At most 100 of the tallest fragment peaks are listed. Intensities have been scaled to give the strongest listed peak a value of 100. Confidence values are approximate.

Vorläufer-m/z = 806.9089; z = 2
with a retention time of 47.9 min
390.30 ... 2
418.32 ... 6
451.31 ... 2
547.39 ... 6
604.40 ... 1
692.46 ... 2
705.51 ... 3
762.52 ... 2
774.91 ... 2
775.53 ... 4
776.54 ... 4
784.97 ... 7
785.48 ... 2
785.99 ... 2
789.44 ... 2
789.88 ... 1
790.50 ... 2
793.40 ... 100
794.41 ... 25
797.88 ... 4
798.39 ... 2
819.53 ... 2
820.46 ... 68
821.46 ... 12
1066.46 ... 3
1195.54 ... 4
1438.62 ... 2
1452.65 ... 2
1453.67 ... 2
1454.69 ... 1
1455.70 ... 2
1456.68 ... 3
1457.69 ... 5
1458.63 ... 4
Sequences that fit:
* [TMTpro]-LEGTDPGTFSER (0.99)
Chemical formula: C63[13C]7H110N16[15N]2O25
Theoretical neutral mass: 1611.8065 Da
Precursor error: -2.0 ppm
Protein match: Transcription regulator protein BACH2 (BACH2, Q9BYV9)
Position in protein: 796-807
Precursor neutral mass: 1611.803 Da
Order taken from the database: P6-E11
Matched peaks: 793.40 = y7; 1066.46 = y10; 1195.54 = y11; 418.32 = b1; 547.39 = b2; 604.40 = b3; 705.51 = b4; 820.46 = b5; 1438.62 = b11; 775.53 = y7-H2O; 390.30 = a1; 797.88 = precursor-H2O++; 794.41 = y7 M+1; 821.46 = b5 M+1

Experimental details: Organism of origin: Homo sapiens. Proteins were cut into peptides with trypsin. MS2 fragmentation method: CID. The fragment scans are low resolution (about ±0.5 m/z).